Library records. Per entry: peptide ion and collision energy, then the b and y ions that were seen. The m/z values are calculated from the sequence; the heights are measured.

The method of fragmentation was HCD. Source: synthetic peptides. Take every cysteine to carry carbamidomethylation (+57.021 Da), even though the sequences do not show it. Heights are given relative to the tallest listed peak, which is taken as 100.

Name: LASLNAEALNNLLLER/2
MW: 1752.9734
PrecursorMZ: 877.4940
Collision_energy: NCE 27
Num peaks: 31
175.119 23 y1+
185.128 24 b2+
272.160 52 b3+
304.162 37 y2+
385.245 9 b4+
417.246 61 y3+
499.287 17 b5+
530.330 42 y4+
570.325 19 b6+
628.354 3 y11++
643.414 15 y5+
685.375 4 y12++
699.367 14 b7+
741.917 5 y13++
757.457 27 y6+
770.404 12 b8+
785.433 4 y14++
820.952 2 y15++
871.500 84 y7+
883.488 7 b9+
984.584 71 y8+
997.531 2 b10+
1055.621 100 y9+
1111.574 2 b11+
1184.663 86 y10+
1224.658 5 b12+
1255.700 58 y11+
1337.742 2 b13+
1369.743 66 y12+
1482.828 5 y13+
1569.859 6 y14+

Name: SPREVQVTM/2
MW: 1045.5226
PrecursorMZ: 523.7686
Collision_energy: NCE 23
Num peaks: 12
150.058 30 y1+
251.106 92 y2+
349.185 16 b6++
350.174 7 y3+
398.719 31 b7++
431.726 3 y7++
449.243 83 b8++
478.233 3 y4+
569.304 8 b5+
697.363 35 b6+
796.431 100 b7+
897.479 31 b8+

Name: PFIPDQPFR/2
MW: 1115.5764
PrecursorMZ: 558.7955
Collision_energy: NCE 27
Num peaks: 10
245.128 77 b2+
358.213 20 b3+
380.193 6 y6++
419.240 2 y3+
436.735 6 y7++
547.299 14 y4+
662.326 2 y5+
759.378 100 y6+
872.462 18 y7+
1019.531 7 y8+

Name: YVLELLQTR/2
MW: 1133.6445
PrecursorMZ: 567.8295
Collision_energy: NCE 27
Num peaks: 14
175.119 2 y1+
263.139 62 b2+
276.167 6 y2+
315.700 1 y5++
376.223 9 b3+
404.225 15 y3+
436.764 9 y7++
505.266 8 b4+
517.309 27 y4+
618.350 3 b5+
630.393 37 y5+
759.436 39 y6+
872.520 100 y7+
971.588 6 y8+

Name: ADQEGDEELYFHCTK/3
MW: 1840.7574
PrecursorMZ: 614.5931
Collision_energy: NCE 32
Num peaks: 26
147.113 15 y1+
187.071 46 b2+
248.160 12 y2+
273.129 4 y4++
315.130 18 b3+
346.663 12 y5++
408.191 54 y3+
428.195 12 y6++
444.173 7 b4+
484.737 14 y7++
545.250 74 y4+
549.258 15 y8++
613.779 21 y9++
671.293 11 y10++
692.318 91 y5+
699.803 76 y11++
764.325 34 y12++
828.354 5 y13++
855.382 100 y6+
874.306 2 b8+
885.867 5 y14++
968.466 51 y7+
1097.508 20 y8+
1226.551 7 y9+
1341.578 1 y10+
1398.599 5 y11+

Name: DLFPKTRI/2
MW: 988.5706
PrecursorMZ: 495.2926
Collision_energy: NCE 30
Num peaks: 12
132.102 2 y1+
229.118 39 b2+
259.176 1 y4++
307.703 34 y5++
376.187 5 b3+
381.237 43 y6++
389.251 4 y3+
429.745 2 b7++
437.779 6 y7++
517.346 6 y4+
614.398 100 y5+
761.467 19 y6+

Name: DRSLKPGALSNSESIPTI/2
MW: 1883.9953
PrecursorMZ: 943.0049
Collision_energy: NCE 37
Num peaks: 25
132.102 3 y1+
233.150 52 y2+
272.135 6 b2+
330.202 100 y3+
359.167 5 b3+
443.286 4 y4+
469.775 7 b9++
472.251 19 b4+
513.291 4 b10++
570.312 7 b11++
600.346 60 b5+
613.828 9 b12++
678.349 16 b13++
697.399 3 b6+
721.865 26 b14++
754.421 3 b7+
778.407 3 b15++
825.458 5 b8+
938.542 8 b9+
1025.574 5 b10+
1139.617 4 b11+
1226.649 1 b12+
1355.691 4 b13+
1442.723 6 b14+
1555.807 2 b15+

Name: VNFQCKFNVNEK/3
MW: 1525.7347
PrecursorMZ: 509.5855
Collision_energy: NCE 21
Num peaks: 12
214.119 22 b2+
361.187 4 b3+
390.198 3 y3+
439.740 2 y7++
489.267 4 y4+
519.755 14 y8++
583.785 12 y9++
603.310 4 y5+
657.319 100 y10++
714.340 65 y11++
750.378 3 y6+
1038.483 2 b8+

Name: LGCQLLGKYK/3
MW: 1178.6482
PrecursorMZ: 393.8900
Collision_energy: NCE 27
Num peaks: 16
147.113 8 y1+
171.113 8 b2+
248.150 3 y4++
304.692 4 y5++
310.176 17 y2+
331.143 6 b3+
425.263 4 y7++
438.271 4 y3+
459.202 25 b4+
495.293 57 y4+
505.279 23 y8++
533.789 100 y9++
572.286 11 b5+
608.377 33 y5+
721.461 17 y6+
849.519 11 y7+

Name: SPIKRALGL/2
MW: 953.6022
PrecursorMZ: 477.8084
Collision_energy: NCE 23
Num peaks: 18
132.102 7 y1+
185.092 31 b2+
189.123 10 y2+
298.176 16 b3+
302.207 5 y3+
329.224 3 y6++
373.245 2 y4+
383.750 83 b7++
385.766 45 y7++
412.261 25 b8++
426.271 8 b4+
434.292 100 y8++
529.346 30 y5+
653.409 5 b6+
657.441 64 y6+
766.493 6 b7+
770.525 48 y7+
823.515 3 b8+

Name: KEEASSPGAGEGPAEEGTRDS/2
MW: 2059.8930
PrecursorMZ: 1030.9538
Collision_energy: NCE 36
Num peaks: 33
258.145 29 b2+
377.178 10 y3+
387.187 34 b3+
458.225 39 b4+
478.226 7 y4+
535.247 69 y5+
545.257 37 b5+
632.289 100 b6+
664.290 49 y6+
715.313 46 y15++
729.341 7 b7+
758.829 9 y16++
786.363 9 b8+
793.332 21 y7+
857.400 25 b9+
864.369 6 y8+
902.385 2 y19++
914.421 7 b10+
920.919 5 b19++
961.422 29 y9+
966.906 3 y20++
978.432 22 b20++
1018.444 81 y10+
1043.464 20 b11+
1100.485 5 b12+
1147.486 14 y11+
1204.508 48 y12+
1275.545 11 y13+
1332.566 17 y14+
1397.618 3 b15+
1429.619 93 y15+
1516.651 12 y16+
1603.683 6 y17+